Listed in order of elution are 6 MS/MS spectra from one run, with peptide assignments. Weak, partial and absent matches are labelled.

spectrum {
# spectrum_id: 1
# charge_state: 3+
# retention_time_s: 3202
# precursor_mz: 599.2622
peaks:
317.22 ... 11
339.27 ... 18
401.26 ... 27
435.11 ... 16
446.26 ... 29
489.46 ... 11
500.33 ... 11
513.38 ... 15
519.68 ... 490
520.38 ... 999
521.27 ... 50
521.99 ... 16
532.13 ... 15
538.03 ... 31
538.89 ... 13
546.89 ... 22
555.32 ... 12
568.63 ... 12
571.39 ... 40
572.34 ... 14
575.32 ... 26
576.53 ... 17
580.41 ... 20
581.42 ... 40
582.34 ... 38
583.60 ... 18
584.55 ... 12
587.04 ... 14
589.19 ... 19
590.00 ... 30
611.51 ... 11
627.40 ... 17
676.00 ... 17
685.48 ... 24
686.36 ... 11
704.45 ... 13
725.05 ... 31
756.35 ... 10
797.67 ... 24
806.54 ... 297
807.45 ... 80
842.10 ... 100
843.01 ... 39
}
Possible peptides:
1) IAYQRN(deam)DDDEEEAAR [60%]
2) IAYQ(deam)RNDDDEEEAAR [25%]
Assigned peaks, taking the likeliest candidate: y_7-H2O++ at 401.26; y_4 at 446.26; b_9++ at 546.89; y_5 at 575.32; y_12++ at 725.05; y_13++ at 806.54; y_14++ at 842.10

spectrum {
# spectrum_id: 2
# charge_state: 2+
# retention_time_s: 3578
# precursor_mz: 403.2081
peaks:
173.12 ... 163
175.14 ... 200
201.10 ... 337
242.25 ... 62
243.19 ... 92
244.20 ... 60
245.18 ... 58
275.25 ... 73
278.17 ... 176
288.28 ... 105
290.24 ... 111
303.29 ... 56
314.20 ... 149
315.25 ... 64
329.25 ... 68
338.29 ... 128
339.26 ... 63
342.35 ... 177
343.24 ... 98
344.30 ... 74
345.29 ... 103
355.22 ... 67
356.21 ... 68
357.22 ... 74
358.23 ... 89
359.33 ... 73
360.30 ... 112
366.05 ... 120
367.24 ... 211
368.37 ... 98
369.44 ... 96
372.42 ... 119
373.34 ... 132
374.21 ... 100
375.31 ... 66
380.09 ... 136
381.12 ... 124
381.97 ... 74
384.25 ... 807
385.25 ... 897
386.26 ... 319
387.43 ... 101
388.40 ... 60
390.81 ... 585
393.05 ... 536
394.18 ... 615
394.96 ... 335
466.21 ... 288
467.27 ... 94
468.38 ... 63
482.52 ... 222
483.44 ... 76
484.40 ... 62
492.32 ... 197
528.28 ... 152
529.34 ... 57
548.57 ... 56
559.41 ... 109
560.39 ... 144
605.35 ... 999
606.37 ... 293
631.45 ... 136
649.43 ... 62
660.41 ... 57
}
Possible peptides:
1) AQ(deam)LVDMK [95%]
Calculated monoisotopic mass: 804.4051 Da | Residues the ladder does not order: A1-Q2, M6-K7
Assigned peaks: a_2 at 173.12; b_2 at 201.10; y_2 at 278.17; y_5++ at 303.29; b_3 at 314.20; y_3 at 393.05; parent-H2O++ at 394.18; y_4 at 492.32; b_5 at 528.28; b_5 isotope at 529.34; y_5 at 605.35; y_5 isotope at 606.37

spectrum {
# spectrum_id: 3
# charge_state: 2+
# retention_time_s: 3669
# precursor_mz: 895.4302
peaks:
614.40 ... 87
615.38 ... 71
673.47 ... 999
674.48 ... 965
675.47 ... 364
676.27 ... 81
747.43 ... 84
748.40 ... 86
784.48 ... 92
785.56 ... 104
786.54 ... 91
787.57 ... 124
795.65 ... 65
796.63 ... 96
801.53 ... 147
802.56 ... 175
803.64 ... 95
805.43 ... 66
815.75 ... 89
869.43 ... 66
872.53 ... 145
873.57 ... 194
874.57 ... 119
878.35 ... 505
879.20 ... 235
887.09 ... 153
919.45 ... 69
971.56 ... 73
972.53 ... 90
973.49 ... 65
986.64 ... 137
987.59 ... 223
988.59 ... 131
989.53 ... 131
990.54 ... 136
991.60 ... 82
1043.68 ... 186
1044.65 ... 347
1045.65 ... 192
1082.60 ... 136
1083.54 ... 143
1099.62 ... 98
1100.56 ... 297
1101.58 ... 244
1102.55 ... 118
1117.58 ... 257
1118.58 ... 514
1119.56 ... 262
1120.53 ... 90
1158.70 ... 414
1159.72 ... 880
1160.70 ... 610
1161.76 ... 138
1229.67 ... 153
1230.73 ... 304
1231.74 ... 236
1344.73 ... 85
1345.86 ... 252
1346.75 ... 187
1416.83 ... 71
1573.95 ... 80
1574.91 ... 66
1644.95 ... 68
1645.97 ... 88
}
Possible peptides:
1) LSSSADAN(deam)GNAQPSSLAAK [95%]
2) LSSSADANGN(deam)AQPSSLAAK [5%]
Calculated monoisotopic mass: 1788.8490 Da | Residues the ladder does not order: L1-S2, S3-A5, P13-K19
Assigned peaks, taking the likeliest candidate: b_7-H2O at 614.40; y_7 at 673.47; b_8 at 747.43; y_8-NH3 at 784.48; y_17++ at 795.65; y_8 at 801.53; y_9 at 872.53; b_11-H2O at 971.56; b_11-NH3 at 972.53; b_11-NH3 isotope at 973.49; y_10 at 986.64; b_11 at 989.53; y_11 at 1043.68; b_12-H2O at 1099.62; b_12-NH3 at 1100.56; b_12-NH3 isotope at 1101.58; b_12 at 1117.58; y_12 at 1158.70; y_13 at 1229.67; y_14 at 1344.73

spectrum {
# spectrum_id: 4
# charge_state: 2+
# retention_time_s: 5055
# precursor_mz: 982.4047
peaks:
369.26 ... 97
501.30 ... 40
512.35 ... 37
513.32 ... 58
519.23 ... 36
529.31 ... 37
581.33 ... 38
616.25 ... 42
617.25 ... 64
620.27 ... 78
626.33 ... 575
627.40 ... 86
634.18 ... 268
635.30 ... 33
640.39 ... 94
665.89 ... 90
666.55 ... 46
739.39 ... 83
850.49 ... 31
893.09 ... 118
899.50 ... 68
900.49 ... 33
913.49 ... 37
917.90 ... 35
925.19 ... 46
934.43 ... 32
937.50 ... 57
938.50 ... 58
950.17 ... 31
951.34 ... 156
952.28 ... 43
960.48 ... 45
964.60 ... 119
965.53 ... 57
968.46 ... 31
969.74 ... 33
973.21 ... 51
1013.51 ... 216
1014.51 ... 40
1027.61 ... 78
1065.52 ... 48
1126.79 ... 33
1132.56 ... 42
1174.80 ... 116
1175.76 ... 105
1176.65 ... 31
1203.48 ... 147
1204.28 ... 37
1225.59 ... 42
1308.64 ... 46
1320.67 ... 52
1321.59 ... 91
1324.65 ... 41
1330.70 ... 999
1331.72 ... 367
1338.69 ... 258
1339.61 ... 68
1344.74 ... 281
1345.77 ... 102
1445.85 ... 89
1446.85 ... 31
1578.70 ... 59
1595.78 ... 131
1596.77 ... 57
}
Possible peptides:
1) C(pam)ENTDPGYNC(cam)LPC(cam)PPR [70%]
Assigned peaks: y_3 at 369.26; b_4-H2O at 501.30; y_4-NH3 at 512.35; b_4 at 519.23; y_4 at 529.31; b_5-H2O at 616.25; b_5-NH3 at 617.25; y_5 at 626.33; y_5 isotope at 627.40; b_5 at 634.18; b_5 isotope at 635.30; y_11++ at 665.89; y_6 at 739.39; y_7 at 899.50; y_7 isotope at 900.49; b_8-NH3 at 934.43; b_8 at 951.34; b_8 isotope at 952.28; y_8 at 1013.51; y_8 isotope at 1014.51; b_9 at 1065.52; b_10 at 1225.59; b_11-H2O at 1320.67; b_11-NH3 at 1321.59; y_11 at 1330.70; y_11 isotope at 1331.72; b_11 at 1338.69; b_11 isotope at 1339.61; y_12 at 1445.85; y_12 isotope at 1446.85; b_13-NH3 at 1578.70; b_13 at 1595.78; b_13 isotope at 1596.77

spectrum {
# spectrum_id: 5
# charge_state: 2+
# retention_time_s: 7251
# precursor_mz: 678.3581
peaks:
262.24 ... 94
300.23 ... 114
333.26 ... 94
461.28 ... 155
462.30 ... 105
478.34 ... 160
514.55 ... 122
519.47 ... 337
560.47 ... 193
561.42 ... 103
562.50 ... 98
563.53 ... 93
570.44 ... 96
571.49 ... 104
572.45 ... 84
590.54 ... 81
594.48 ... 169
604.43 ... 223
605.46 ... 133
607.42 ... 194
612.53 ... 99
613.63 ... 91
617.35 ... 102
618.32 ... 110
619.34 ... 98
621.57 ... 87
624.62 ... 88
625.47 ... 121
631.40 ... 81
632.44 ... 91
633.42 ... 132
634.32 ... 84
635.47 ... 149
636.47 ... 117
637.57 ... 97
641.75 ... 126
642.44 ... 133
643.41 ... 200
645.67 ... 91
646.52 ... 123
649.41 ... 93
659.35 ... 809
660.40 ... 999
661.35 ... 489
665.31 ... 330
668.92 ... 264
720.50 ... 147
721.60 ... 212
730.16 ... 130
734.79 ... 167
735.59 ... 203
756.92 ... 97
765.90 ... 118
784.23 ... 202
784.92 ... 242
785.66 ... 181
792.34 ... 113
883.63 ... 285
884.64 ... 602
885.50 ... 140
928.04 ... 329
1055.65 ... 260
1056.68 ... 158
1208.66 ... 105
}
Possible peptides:
1) IWTAYLEAIM(ox)K picked at isotope +1 [99%]
Calculated monoisotopic mass: 1353.7003 Da | Residues the ladder does not order: T3-A4, A8-M10
Assigned peaks: b_2 at 300.23; y_4 at 478.34; y_9-H2O++ at 519.47; y_5 at 607.42; b_5-H2O at 617.35; y_10++ at 621.57; b_5 at 635.47; parent-H2O++ at 668.92; y_6 at 720.50; y_7 at 883.63; y_9 at 1055.65; y_9 isotope at 1056.68; b_10 at 1208.66

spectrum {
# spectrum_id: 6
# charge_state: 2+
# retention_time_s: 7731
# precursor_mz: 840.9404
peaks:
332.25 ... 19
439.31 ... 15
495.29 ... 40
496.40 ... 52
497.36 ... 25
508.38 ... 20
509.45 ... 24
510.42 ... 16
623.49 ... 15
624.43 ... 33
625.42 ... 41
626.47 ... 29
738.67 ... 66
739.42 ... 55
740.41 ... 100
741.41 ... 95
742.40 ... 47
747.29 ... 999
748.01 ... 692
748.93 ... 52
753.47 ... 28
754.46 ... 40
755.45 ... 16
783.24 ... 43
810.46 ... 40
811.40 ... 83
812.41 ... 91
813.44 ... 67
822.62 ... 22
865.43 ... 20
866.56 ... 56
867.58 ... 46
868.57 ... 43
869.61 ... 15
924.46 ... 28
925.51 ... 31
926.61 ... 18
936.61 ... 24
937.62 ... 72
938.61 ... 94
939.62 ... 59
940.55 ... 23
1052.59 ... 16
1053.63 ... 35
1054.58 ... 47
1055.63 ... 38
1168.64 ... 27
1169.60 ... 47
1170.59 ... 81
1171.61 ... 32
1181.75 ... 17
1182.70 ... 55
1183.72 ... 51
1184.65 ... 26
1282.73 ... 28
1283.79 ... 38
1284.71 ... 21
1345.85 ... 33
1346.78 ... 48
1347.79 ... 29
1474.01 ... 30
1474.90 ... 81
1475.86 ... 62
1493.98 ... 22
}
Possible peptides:
1) GKPRGEEIPTQKPDQ picked at isotope +1 [98%]
Calculated monoisotopic mass: 1678.8638 Da | Residues the ladder does not order: P3-R4, I8-Q15
Assigned peaks: b_4 at 439.31; b_5 at 496.40; b_6 at 625.42; y_13++ at 748.01; b_7 at 754.46; b_7 isotope at 755.45; y_14++ at 812.41; a_9 at 936.61

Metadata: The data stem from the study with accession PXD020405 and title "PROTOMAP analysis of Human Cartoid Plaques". The origin of the sample is Homo sapiens. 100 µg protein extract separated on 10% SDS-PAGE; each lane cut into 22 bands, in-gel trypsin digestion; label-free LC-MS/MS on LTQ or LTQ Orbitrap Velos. enzyme=trypsin. Fragment ions were generated by CID. MS2 resolution: low (0.5 m/z tolerance).